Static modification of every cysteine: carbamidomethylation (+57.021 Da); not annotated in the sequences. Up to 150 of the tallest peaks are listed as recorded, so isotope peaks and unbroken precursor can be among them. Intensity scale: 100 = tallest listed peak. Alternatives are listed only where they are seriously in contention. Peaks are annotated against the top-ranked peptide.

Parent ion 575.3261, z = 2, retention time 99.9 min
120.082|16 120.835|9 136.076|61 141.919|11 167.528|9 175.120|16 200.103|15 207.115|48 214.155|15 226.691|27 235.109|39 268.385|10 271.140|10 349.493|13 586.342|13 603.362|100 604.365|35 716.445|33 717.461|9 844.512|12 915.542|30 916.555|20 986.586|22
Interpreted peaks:
ion	m/z
y1 +R	175.120
y5	603.362
y6 +L	716.445
y7 +Q	844.512
y8 +A	915.542
y9 +A	986.586
b2 +YA	235.109
y5-NH3	586.342
a2	207.115
int(AQ)	200.103
int(AAQ)	271.140
immonium F	120.082
immonium Y	136.076
y5 13C	604.365
ID: YAAQLPALFR (secure)
Formula: C55H84N14O13
Theoretical neutral mass: 1148.6342 Da
Mass error: +3.0 ppm
Intensity explained: 79%
Backbone bonds with an ion: 6 of 9
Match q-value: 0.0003
Source protein: Proline-, glutamic acid- and leucine-rich protein 1 (PELP1, Q8IZL8)
Position in protein: 161-170
Protein's organism: Homo sapiens
Observed mass: 1148.638 Da
Residues whose order the peaks leave open: P6-F9

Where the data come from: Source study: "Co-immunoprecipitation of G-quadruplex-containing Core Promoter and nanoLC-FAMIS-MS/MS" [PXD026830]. Sample from Homo sapiens. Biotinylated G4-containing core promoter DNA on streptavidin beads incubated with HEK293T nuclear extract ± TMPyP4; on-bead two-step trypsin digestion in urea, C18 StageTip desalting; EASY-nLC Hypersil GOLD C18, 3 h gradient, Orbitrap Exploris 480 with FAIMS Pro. Recorded for this sample: strain: HEK293T; material: nuclear extract; extract: pull-down with biotinylated G4-containing core promoter DNA; treatment: TMPyP4; dose: 20 µM. The peptides result from digestion with trypsin. MS2 spectra: HCD, acquired on Orbitrap Exploris 480.